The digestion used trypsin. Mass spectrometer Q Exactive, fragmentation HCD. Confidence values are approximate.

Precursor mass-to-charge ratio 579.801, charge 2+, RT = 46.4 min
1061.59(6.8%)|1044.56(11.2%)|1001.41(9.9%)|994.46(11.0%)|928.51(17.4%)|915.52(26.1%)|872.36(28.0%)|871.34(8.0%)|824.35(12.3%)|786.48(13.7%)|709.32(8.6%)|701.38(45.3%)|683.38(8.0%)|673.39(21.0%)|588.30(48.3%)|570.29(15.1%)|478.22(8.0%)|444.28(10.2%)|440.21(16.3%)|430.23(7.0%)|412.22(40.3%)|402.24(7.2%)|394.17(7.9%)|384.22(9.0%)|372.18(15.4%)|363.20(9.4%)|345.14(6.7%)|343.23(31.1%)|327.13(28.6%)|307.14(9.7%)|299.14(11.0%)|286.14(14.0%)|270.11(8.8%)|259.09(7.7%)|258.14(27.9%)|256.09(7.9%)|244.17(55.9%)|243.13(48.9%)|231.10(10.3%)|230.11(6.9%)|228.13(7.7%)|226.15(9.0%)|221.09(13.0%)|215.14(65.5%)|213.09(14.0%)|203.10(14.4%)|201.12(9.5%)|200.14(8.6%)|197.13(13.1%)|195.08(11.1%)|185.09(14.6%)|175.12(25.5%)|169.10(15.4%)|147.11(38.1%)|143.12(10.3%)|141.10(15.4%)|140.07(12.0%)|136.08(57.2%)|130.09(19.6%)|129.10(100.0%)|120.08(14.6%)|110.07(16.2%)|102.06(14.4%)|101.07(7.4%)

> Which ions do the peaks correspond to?
147.11 (y1); 244.17 (y2); 402.24 (y4); 588.30 (y6); 701.38 (y7); 928.51 (y10); 231.10 (b2); 345.14 (b4); 129.10 (y1-H2O); 130.09 (y1-NH3); 226.15 (y2-H2O); 384.22 (y4-H2O); 570.29 (y6-H2O); 286.14 (y6-NH3^2); 683.38 (y7-H2O); 213.09 (b2-H2O); 270.11 (b3-H2O); 327.13 (b4-H2O); 440.21 (b5-H2O); 102.06 (a1); 203.10 (a2); 228.13 (internal GGI)

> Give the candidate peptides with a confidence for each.
ETGGILGEGTPK
Certainty: 90%
Could also be: n/a

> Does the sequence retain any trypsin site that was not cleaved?
It has none.

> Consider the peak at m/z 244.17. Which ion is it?
The annotation at m/z 244.17 is y2, which stands for the last 2 residues (PK), charge 1+.